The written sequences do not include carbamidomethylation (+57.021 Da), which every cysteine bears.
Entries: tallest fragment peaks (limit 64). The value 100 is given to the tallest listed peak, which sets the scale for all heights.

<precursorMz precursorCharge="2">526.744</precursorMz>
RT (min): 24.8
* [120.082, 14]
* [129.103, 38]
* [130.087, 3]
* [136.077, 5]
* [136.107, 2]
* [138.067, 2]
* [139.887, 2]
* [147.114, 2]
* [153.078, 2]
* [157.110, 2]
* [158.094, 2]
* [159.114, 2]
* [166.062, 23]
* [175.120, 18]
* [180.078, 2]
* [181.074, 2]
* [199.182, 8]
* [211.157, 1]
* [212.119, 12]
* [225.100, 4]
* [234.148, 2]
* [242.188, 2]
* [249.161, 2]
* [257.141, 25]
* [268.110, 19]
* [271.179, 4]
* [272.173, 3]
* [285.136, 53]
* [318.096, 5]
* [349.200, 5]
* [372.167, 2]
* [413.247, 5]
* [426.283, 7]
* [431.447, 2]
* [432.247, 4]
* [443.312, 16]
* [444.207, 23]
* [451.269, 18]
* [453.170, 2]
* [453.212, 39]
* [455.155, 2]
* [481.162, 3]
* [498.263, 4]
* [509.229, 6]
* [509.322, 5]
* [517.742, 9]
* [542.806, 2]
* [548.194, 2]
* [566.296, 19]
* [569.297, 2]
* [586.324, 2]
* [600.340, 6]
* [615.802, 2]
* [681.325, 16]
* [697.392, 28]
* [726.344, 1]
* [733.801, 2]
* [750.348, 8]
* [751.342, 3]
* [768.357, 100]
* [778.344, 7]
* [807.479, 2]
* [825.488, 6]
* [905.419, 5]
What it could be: {"FHSDDYIR": "very strong, 99%"}
PTMs: none
Molecular formula: C47H65N13O15
Theoretical neutral mass: 1051.4723 Da
Explained intensity: 60%
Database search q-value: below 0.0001
Measured neutral mass: 1051.473 Da
Order not shown by the fragments: Y6-I7
Marked peaks: 175.120 y1 +R, 451.269 y3 +YI, 566.296 y4 +D, 681.325 y5 +D, 768.357 y6 +S, 905.419 y7 +H, 453.212 y7^2+, 285.136 b2 +FH, 372.167 b3 +S, 157.110 y1-H2O, 158.094 y1-NH3, 271.179 y2-NH3, 750.348 y6-H2O, 444.207 y7-H2O^2+, 257.141 a2, 517.742 prec-H2O^2+, 225.100 int HS, 318.096 int SDD, 455.155 int HSDD, 481.162 int SDDY, 120.082 imm. F, 136.077 imm. Y

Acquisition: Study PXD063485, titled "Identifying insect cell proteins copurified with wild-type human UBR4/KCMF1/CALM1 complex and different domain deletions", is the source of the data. The material is from Trichoplusia ni. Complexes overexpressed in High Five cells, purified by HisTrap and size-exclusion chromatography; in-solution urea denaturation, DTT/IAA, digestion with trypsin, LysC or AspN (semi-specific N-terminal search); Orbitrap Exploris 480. Conditions of this sample: strain: High Five cells; material: purified recombinant human UBR4/KCMF1/CALM1 complex with copurified insect proteins; extract: HisTrap affinity and size-exclusion purification. For digestion, trypsin was used. The peptide ions were fragmented by HCD; the mass spectrometer was Orbitrap Exploris 480.